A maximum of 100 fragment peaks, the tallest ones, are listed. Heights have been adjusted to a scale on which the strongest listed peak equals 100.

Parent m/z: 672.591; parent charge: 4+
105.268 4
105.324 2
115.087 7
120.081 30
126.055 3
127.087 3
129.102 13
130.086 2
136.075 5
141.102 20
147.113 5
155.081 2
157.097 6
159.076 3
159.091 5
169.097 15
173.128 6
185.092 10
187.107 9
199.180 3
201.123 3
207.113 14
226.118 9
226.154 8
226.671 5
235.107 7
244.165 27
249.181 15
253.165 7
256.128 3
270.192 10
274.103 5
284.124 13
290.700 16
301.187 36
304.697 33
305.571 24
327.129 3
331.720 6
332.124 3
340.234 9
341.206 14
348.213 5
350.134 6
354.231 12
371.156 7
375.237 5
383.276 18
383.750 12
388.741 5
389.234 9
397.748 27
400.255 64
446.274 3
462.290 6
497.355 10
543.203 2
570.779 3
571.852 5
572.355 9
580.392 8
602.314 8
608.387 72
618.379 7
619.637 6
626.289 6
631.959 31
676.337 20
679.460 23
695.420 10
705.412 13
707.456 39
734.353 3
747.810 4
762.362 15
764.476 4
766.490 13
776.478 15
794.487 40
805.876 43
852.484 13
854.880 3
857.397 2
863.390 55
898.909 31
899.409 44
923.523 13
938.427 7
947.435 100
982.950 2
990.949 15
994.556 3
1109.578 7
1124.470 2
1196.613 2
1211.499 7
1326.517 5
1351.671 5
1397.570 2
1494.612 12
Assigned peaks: y1 = 147.113; y2 = 244.165; y3 = 301.187; y4 = 400.255; y6 = 602.314; y12 = 1351.671; y12++ = 676.337; y14++ = 762.362; y15++ = 805.876; y16++ = 863.390; y17++ = 898.909; y18++ = 947.435; y18+++ = 631.959; y19++ = 990.949; b2 = 270.192; b3 = 383.276; b5 = 608.387; b5++ = 304.697; b6 = 707.456; b6++ = 354.231; b7 = 794.487; b7++ = 397.748; b8++ = 446.274; y1-H2O = 129.102; y1-NH3 = 130.086; y2-H2O = 226.154; y16-NH3++ = 854.880; y18-H2O++ = 938.427; b2-NH3 = 253.165; b2-NH3++ = 127.087; b7-H2O = 776.478; b7-H2O++ = 388.741; b7-NH3++ = 389.234; a5 = 580.392; a6 = 679.460; a7 = 766.490; internal PA-CO = 141.102; internal GP = 155.081; internal VG = 157.097; internal PA = 169.097; internal SP = 185.092; internal VS = 187.107; internal PQ = 226.118; internal SPA = 256.128; internal ADS = 274.103; internal PAD = 284.124; internal SPAD = 371.156; internal PADSGD = 543.203; Imm-Y = 136.075; y17++ M+1 = 899.409
Possible sequences: {"LRLPQVSPADSGDYVCRVESDVGPK": "99%"}
Modified residues: none
Formula: C115H187N33O39S
Monoisotopic mass: 2686.3385 Da
Matched intensity: 73%
Neutral mass: 2686.335 Da
Stretches of unproven order: L1-R2, P4-Q5, G12-D13, Y14-E19, S20-D21

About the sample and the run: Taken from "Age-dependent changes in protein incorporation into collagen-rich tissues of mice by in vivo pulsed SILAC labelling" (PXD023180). Sample: Mus musculus. Sample conditions: treatment: pulsed SILAC heavy lysine diet. Proteolysis: trypsin. The peptide ions were fragmented by HCD.